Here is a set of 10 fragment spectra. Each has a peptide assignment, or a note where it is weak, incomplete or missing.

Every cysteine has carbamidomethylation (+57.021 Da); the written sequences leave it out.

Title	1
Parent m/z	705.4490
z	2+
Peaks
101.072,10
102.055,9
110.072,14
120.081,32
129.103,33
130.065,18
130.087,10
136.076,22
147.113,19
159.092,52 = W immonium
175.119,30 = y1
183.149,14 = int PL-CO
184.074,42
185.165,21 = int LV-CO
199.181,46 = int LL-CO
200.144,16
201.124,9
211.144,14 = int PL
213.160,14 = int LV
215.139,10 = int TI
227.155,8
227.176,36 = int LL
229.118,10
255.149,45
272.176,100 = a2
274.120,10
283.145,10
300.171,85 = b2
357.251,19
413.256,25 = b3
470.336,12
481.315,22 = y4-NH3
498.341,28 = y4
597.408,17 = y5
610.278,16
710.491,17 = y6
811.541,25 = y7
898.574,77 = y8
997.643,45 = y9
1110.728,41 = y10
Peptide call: WLLVSTIVPLLR, high, 99%
Explained intensity: 66%; Order taken from the database: W1-L2, P9-L11

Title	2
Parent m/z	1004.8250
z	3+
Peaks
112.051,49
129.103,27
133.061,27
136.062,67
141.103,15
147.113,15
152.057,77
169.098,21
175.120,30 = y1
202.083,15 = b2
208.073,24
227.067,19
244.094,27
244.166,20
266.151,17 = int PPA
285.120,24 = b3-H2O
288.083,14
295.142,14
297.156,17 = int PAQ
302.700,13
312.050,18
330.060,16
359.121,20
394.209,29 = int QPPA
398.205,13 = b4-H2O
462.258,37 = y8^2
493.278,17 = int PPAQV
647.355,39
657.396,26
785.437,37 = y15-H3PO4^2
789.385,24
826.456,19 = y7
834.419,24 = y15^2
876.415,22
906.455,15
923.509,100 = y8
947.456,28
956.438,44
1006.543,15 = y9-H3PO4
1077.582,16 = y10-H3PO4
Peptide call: NSTLSITSNANNQPPAQVAT[Phospho]PPAQQQVR, fairly high, 90%
Explained intensity: 38%; Order taken from the database: N1-S2, T3-Q13, P14-T20, P22-V27

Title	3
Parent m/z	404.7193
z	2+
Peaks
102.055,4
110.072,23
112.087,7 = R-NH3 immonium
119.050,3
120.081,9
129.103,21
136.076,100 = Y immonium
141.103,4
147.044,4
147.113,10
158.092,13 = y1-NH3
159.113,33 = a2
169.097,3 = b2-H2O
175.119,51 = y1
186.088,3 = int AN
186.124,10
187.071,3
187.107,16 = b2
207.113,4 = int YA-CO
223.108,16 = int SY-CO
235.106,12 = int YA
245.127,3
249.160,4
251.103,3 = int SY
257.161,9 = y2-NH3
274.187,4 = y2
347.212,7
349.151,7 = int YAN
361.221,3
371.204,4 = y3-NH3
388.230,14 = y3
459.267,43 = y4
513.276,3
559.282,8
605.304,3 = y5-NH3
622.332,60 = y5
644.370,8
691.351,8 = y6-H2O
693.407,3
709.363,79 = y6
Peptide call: VSYANVR, high, 99%
Explained intensity: 79%; Order taken from the database: none

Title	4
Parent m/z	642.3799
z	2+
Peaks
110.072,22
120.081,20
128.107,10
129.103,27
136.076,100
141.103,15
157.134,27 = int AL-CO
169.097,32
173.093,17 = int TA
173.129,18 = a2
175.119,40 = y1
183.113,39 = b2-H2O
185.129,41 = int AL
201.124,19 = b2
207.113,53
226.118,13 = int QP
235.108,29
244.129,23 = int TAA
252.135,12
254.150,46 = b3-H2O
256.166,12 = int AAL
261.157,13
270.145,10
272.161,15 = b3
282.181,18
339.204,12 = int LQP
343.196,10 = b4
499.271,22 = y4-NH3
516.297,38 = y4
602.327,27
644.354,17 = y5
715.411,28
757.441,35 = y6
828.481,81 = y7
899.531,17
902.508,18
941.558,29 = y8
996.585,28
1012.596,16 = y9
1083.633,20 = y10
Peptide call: VTAALALQPMIR, high, 99%
Explained intensity: 55%; Order taken from the database: V1-T2, P9-I11

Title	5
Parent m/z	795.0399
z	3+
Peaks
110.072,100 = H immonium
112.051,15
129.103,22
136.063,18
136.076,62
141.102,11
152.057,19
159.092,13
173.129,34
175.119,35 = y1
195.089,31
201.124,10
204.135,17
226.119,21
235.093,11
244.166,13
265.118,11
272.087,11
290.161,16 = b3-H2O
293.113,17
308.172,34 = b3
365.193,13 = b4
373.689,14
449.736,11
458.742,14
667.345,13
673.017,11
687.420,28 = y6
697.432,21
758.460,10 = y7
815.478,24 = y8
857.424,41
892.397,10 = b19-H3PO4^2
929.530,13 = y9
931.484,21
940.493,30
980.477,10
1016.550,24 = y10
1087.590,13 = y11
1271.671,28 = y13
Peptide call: LGHGS[Phospho]SLRGS[Phospho]PSASNGAGQTLLR, low, 40%; LGHGSS[Phospho]LRGS[Phospho]PSASNGAGQTLLR, very low, 35%; LGHGS[Phospho]S[Phospho]LRGSPSASNGAGQTLLR, very low, 5%; LGHGSSLRGS[Phospho]PS[Phospho]ASNGAGQTLLR, very low, 5%

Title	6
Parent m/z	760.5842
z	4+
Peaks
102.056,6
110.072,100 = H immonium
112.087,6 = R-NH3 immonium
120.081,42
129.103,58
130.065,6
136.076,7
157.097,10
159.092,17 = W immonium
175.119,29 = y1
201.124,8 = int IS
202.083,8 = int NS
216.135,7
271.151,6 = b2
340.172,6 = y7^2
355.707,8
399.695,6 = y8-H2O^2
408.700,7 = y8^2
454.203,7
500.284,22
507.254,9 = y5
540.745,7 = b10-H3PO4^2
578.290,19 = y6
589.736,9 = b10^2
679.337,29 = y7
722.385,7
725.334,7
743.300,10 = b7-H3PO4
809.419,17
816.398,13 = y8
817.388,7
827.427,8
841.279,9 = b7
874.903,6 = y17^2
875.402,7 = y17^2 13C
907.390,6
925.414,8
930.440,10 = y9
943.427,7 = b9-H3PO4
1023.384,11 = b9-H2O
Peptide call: RNS[Phospho]NSSDISHLSNVSASSWNHTASSSAR, low, 40%; RNSNS[Phospho]SDISHLSNVSASSWNHTASSSAR, very low, 30%; RNSNSS[Phospho]DISHLSNVSASSWNHTASSSAR, very low, 20%

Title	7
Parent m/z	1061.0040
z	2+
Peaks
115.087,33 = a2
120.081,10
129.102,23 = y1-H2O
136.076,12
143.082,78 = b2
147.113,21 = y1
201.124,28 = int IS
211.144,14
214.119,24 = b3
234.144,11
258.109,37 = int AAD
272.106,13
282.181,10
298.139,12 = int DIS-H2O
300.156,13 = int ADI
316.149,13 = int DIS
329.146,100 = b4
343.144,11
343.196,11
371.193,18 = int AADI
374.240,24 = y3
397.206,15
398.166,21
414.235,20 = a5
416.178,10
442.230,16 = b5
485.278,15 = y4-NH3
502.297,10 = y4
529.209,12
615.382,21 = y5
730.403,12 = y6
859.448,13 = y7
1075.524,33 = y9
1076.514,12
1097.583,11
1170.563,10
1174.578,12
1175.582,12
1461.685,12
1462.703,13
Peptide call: AAADISMGTEVSEEDLQNIK, high, 99%
Explained intensity: 71%; Order taken from the database: S6-V11, S12-E13, N18-I19

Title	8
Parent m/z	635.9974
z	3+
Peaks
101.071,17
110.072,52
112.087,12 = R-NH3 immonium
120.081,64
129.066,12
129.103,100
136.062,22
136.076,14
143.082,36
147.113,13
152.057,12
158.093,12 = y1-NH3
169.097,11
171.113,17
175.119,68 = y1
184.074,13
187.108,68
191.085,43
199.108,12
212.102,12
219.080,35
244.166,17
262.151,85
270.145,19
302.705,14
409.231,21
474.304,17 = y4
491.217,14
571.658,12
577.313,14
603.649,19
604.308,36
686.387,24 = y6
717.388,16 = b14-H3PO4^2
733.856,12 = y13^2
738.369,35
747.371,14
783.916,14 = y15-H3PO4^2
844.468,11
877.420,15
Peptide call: KIPTPASSRTT[Phospho]PDVSIR, low, 45%; KIPTPASS[Phospho]RTTPDVSIR, very low, 15%; KIPTPASSRT[Phospho]TPDVSIR, very low, 10%; KIPTPAS[Phospho]SRTTPDVSIR, very low, 10%

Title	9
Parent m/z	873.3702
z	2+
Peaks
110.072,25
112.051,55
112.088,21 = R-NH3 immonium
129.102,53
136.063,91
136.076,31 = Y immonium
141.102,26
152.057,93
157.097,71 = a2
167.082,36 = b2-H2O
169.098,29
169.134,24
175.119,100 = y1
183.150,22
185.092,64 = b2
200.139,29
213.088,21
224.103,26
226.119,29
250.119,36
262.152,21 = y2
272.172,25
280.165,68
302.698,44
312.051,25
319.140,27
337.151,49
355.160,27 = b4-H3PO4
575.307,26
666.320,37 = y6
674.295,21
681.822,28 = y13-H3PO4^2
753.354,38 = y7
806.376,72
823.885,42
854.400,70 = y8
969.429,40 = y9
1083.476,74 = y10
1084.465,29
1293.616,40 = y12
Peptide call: SPTS[Phospho]PLNDTSGPYSSR, fairly high, 90%
Explained intensity: 41%; Order taken from the database: S1-P2, T3-S4, P5-L6, G11-S14

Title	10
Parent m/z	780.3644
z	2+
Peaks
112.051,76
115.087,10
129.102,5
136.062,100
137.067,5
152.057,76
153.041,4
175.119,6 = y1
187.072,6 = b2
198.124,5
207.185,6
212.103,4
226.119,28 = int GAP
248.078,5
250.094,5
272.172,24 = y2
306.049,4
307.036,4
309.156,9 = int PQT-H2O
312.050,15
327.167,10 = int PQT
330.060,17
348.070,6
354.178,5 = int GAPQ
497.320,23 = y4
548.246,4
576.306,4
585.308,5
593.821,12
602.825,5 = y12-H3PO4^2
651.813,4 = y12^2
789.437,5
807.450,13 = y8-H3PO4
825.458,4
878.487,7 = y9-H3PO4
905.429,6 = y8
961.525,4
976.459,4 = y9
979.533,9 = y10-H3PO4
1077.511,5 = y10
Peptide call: EGAPQTAGPSS[Phospho]PKPR, medium, 80%; EGAPQTAGPS[Phospho]SPKPR, very low, 20%

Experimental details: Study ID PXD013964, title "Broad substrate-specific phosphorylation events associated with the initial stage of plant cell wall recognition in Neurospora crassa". Sample source (organism): Neurospora crassa. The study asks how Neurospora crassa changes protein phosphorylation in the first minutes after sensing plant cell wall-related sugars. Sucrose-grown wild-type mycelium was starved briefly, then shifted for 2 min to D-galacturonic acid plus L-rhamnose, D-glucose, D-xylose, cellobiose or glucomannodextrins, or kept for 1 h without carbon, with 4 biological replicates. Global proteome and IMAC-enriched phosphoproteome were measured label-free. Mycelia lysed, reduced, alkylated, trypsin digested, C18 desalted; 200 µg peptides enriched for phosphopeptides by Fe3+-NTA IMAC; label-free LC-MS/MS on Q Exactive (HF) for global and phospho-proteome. Peptides were generated by digestion with trypsin.